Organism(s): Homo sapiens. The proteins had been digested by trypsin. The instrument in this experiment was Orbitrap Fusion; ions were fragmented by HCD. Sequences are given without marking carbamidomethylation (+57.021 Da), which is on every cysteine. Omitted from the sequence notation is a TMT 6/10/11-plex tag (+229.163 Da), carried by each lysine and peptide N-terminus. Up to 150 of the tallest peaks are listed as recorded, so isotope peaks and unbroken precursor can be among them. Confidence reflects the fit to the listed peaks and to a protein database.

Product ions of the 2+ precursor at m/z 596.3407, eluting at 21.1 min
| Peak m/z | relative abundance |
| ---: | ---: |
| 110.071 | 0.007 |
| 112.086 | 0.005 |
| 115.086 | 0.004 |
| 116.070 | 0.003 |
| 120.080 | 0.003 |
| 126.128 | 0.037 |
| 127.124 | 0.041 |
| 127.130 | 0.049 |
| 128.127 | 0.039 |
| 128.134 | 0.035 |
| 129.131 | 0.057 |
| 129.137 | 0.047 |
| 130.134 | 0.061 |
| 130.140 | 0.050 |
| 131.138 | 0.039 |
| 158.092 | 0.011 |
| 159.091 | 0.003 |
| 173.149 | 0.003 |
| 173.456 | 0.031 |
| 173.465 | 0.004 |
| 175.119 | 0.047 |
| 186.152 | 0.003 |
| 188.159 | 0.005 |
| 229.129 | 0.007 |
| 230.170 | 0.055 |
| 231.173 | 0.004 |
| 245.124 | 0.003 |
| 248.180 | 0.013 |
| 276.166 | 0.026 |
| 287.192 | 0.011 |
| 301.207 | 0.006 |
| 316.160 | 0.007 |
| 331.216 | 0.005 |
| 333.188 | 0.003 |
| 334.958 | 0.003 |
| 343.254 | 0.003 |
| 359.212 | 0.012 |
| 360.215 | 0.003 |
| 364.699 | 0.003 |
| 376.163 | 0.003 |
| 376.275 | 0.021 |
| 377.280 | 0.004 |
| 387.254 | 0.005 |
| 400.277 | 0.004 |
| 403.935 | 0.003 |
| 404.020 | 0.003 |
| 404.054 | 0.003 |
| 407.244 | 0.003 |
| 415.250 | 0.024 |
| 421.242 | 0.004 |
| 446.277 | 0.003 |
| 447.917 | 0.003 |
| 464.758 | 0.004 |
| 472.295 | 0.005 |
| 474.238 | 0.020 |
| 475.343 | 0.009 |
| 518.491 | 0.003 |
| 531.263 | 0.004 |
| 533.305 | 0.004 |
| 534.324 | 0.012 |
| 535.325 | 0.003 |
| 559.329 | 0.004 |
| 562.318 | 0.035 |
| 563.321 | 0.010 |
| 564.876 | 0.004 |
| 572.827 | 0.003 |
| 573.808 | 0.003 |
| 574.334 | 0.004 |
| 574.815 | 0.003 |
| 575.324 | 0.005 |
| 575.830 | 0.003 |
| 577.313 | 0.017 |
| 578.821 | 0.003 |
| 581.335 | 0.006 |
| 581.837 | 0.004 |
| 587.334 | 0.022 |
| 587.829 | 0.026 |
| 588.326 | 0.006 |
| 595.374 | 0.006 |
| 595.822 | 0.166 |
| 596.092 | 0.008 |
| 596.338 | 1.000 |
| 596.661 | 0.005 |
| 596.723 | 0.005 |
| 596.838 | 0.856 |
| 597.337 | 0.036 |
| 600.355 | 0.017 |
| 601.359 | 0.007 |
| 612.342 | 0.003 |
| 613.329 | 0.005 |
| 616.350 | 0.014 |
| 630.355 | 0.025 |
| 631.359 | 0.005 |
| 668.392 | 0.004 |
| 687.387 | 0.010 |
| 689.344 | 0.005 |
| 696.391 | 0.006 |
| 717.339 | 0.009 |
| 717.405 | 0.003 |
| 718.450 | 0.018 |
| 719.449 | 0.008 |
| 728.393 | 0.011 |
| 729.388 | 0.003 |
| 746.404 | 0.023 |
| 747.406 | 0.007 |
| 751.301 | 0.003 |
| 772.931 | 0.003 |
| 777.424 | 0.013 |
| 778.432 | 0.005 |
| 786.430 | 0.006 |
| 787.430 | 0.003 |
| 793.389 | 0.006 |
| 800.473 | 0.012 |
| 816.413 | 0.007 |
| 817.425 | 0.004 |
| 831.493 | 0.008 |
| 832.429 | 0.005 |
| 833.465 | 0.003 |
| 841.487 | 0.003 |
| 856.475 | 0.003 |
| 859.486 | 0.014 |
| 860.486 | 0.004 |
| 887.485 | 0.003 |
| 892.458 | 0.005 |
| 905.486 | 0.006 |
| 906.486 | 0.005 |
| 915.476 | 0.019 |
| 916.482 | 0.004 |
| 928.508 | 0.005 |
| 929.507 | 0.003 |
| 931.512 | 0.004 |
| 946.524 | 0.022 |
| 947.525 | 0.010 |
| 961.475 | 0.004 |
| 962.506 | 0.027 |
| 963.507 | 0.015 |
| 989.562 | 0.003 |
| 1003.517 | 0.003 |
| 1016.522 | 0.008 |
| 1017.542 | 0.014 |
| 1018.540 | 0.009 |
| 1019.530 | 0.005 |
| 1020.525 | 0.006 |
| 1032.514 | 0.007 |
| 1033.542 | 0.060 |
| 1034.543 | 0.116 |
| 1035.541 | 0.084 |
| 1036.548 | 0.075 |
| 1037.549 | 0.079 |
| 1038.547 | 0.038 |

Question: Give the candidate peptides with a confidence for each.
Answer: GQFPSLSAR
Confidence in the match: firm, 99%

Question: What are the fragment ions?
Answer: 596.338 p^2 | 596.838 p^2+i | 130.134 tag reporter | 129.131 tag reporter | 230.170 cleaved tag | 130.140 tag reporter | 127.130 tag reporter | 175.119 y1 | 129.137 tag reporter | 127.124 tag reporter | 128.127 tag reporter | 131.138 tag reporter | 126.128 tag reporter | 597.337 p^2+2i | 562.318 b3 | 128.134 tag reporter | 587.829 p-17^2 | 630.355 y6 | 415.250 b2 | 746.404 b5 | 587.334 p-18^2 | 946.524 b7 | 859.486 b6 | 777.424 y7 | 534.324 a3 | 158.092 y1-17 | 728.393 b5-18 | 287.192 b1 | 563.321 b3+i | 947.525 b7+i | 831.493 a6 | 316.160 y3-17 | 229.129 y2-17 | 747.406 b5+i | 588.326 p-17^2+i | 905.486 y8 | 613.329 y6-17 | 387.254 a2 | 778.432 y7+i | 906.486 y8+i | 631.359 y6+i | 928.508 b7-18 | 112.086 imm(R-17) | 860.486 b6+i | 231.173 cleaved tag+i | 533.305 y5 | 612.342 y6-18 | 333.188 y3 | 535.325 a3+i | 929.507 b7-18+i | 120.080 imm(F)
Probable second peptide in the scan: AVTDAIMSR, charge 2, m/z 596.83; its peaks: 400.277 b2 | 577.313 y5 | 616.350 b4 | 687.387 b5 | 793.389 y7 | 800.473 b6 | 892.458 y8 | 931.512 b7 | 1018.540 b8